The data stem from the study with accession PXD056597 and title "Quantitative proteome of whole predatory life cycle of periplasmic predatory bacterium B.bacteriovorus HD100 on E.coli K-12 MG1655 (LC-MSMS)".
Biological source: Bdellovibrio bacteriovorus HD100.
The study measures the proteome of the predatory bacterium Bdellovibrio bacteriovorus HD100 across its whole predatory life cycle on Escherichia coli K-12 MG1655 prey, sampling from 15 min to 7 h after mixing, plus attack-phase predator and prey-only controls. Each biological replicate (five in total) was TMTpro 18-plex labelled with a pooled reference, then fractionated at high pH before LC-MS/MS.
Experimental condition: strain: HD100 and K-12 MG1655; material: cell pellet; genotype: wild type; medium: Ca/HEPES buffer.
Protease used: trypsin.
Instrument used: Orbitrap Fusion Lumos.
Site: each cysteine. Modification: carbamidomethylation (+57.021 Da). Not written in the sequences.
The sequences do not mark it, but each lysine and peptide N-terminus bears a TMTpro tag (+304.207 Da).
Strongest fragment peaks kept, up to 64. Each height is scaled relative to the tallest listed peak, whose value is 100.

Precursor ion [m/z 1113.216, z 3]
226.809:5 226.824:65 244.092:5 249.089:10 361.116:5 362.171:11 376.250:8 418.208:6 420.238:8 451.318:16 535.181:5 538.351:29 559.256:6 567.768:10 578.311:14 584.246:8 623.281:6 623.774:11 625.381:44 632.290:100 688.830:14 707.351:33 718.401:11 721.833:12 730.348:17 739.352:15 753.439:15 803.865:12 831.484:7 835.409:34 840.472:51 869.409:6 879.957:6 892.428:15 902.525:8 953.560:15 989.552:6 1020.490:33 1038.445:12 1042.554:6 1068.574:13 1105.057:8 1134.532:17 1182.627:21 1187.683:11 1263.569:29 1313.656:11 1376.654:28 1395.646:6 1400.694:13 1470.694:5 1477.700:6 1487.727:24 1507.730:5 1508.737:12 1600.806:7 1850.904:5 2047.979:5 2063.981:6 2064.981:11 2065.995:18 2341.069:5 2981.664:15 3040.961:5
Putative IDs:
1. DSAEQGQNEITM(ox)LISSMNDISQSSK: 0.99
Chemical formula: C124[13C]14H231N33[15N]4O53S2; Bond coverage: 22 of 24; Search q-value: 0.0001; From protein: Putative methyl accepting chemotaxis protein (Bd1873, Q6MLY0); Location: 316-340; Protein's organism: Bdellovibrio bacteriovorus; Order taken from the database: S2-A3, M12-L13
Ions assigned:
- 244.092: int NE
- 249.089: int TM(ox)
- 361.116: int MND
- 362.171: int ITM(ox)
- 420.238: b(1)
- 451.318: y(1)
- 538.351: y(2)
- 578.311: b(3)
- 625.381: y(3)
- 707.351: b(4)
- 753.439: y(4)
- 835.409: b(5)
- 840.472: y(5)
- 892.428: b(6)
- 953.560: y(6)
- 1020.490: b(7)
- 1068.574: y(7)
- 1134.532: b(8)
- 1182.627: y(8)
- 1263.569: b(9)
- 1313.656: y(9)
- 1376.654: b(10)
- 1400.694: y(10)
- 1470.694: y(11)-NH3
- 1477.700: b(11)
- 1487.727: y(11)
- 1600.806: y(12)
- 1850.904: b(14)
Probable second peptide in the scan: ANLDLASVVPELDMYDR, 2+, precursor 1113.08. Ions: y(4) 584.246, b(4) 718.401, b(5) 831.484, b(6) 902.525, b(7) 989.552, y(8) 1038.445, b(9) 1187.683, y(13) 1507.730